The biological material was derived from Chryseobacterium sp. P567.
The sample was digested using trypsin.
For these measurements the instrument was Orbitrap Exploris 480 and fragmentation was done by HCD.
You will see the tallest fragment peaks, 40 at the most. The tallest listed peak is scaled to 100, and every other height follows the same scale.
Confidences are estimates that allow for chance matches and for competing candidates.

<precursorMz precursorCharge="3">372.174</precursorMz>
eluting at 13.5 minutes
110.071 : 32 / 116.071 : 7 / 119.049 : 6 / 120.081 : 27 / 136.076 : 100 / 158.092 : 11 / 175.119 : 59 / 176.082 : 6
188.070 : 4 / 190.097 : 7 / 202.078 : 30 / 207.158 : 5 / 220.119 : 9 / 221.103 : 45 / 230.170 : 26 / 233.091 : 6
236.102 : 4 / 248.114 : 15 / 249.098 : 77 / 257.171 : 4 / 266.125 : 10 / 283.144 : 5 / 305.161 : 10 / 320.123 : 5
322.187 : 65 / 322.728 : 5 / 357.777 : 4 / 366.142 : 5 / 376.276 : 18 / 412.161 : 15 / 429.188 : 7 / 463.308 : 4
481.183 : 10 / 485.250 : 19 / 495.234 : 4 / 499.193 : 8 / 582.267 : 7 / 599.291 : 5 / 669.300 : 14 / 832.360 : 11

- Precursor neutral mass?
  1113.500 Da, obtained as 3 × (m/z − 1.00728).

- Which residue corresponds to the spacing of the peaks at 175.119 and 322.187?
  The two peaks differ by 147.068; this matches phenylalanine (F), residue mass 147.068.

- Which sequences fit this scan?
  QHYSNYFR
Estimated confidence: very high, 99%

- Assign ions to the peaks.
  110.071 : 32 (immonium H) / 116.071 : 7 (?) / 119.049 : 6 (?) / 120.081 : 27 (immonium F) / 136.076 : 100 (immonium Y) / 158.092 : 11 (y1-NH3) / 175.119 : 59 (y1) / 176.082 : 6 (?)
188.070 : 4 (?) / 190.097 : 7 (?) / 202.078 : 30 (?) / 207.158 : 5 (?) / 220.119 : 9 (?) / 221.103 : 45 (?) / 230.170 : 26 (?) / 233.091 : 6 (?)
236.102 : 4 (?) / 248.114 : 15 (b2-H2O) / 249.098 : 77 (b2-NH3) / 257.171 : 4 (?) / 266.125 : 10 (b2) / 283.144 : 5 (?) / 305.161 : 10 (y2-NH3) / 320.123 : 5 (?)
322.187 : 65 (y2) / 322.728 : 5 (?) / 357.777 : 4 (?) / 366.142 : 5 (?) / 376.276 : 18 (?) / 412.161 : 15 (b3-NH3) / 429.188 : 7 (b3) / 463.308 : 4 (?)
481.183 : 10 (?) / 485.250 : 19 (y3) / 495.234 : 4 (?) / 499.193 : 8 (b4-NH3) / 582.267 : 7 (y4-NH3) / 599.291 : 5 (y4) / 669.300 : 14 (y5-NH3) / 832.360 : 11 (y6-NH3)